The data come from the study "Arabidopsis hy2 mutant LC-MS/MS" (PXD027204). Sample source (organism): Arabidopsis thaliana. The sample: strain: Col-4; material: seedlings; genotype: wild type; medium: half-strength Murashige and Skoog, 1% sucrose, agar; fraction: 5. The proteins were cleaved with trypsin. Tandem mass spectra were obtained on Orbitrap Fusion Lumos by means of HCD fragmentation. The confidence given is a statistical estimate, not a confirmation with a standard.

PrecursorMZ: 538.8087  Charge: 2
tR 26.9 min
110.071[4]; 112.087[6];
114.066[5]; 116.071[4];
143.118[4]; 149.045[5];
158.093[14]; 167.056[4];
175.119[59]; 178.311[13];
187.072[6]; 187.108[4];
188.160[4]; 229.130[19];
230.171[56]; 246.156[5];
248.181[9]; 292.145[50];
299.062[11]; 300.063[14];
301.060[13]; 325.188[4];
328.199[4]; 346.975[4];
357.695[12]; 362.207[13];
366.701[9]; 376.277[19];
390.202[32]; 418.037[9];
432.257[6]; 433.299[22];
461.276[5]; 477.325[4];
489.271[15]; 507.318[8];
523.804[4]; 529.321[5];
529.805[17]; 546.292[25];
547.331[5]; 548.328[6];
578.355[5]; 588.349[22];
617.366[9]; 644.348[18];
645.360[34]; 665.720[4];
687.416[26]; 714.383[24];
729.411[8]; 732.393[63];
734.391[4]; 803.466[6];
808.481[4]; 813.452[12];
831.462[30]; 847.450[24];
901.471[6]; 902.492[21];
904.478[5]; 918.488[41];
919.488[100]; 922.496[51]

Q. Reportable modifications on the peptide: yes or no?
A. Yes, modified as follows: a TMT 6/10/11-plex tag on the N-terminus and carbamidomethylation on C1.

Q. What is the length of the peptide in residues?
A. It contains 8 residues.

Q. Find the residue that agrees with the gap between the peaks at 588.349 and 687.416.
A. The spacing of 99.067 matches valine (V), whose residue mass is 99.068.

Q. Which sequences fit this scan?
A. [TMT6plex]-C[Carbamidomethyl]VGVSVAR [almost certain, 99%]

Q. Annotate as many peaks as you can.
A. y1 (175.119) | y2 (246.156) | y4 (432.257) | y6 (588.349) | y7 (687.416) | b1 (390.202) | b2 (489.271) | b3 (546.292) | b4 (645.360) | b5 (732.393) | b6 (831.462) | b7 (902.492) | y1-17 (158.093) | y2-17 (229.130) | y3-17 (328.199) | b5-18 (714.383) | b6-18 (813.452) | a1 (362.207) | a2 (461.276) | a4 (617.366) | a6 (803.466) | precursor-18(2+) (529.805) | internal-VS (187.108) | immonium R-17 (112.087) | intact tag (230.171)

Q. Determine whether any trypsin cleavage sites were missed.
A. None present.